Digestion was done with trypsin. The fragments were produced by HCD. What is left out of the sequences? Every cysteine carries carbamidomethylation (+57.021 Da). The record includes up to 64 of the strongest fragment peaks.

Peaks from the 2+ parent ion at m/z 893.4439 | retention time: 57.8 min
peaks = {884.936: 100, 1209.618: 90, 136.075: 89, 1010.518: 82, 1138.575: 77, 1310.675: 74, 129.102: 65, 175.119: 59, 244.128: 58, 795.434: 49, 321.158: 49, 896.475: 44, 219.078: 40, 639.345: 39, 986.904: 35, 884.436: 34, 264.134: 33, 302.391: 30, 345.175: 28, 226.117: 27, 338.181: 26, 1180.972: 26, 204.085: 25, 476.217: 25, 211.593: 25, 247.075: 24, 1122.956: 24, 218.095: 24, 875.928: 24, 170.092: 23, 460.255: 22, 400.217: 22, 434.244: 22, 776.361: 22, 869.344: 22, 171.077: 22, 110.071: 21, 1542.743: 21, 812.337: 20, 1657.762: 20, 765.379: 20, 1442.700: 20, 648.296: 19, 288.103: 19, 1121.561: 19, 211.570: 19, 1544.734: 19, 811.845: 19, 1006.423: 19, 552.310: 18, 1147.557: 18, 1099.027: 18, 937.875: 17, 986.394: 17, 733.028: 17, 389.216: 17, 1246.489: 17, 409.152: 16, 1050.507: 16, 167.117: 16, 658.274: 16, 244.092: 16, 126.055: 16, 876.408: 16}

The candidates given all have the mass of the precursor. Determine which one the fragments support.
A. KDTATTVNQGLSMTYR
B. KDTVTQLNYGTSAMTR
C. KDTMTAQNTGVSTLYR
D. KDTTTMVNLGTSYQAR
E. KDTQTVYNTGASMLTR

Choice C, KDTMTAQNTGVSTLYR. Totals of matched b and y ions: 6 for A, 5 for B, 18 for C, 5 for D and 5 for E.

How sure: 99%
Peaks accounted for:
136.075 → immonium Y
175.119 → y1+
226.117 → b2-H2O+
244.128 → b2+
321.158 → y2-NH3+
338.181 → y2+
345.175 → b3+
434.244 → y3-NH3+
476.217 → b4+
552.310 → y4+
639.345 → y5+
648.296 → b6+
776.361 → b7+
795.434 → y7+
884.436 → prec-H2O++
884.936 → prec-NH3++
896.475 → y8+
1010.518 → y9+
1121.561 → y10-NH3+
1138.575 → y10+
1147.557 → b11+
1209.618 → y11+
1310.675 → y12+
1542.743 → y14+
1657.762 → y15+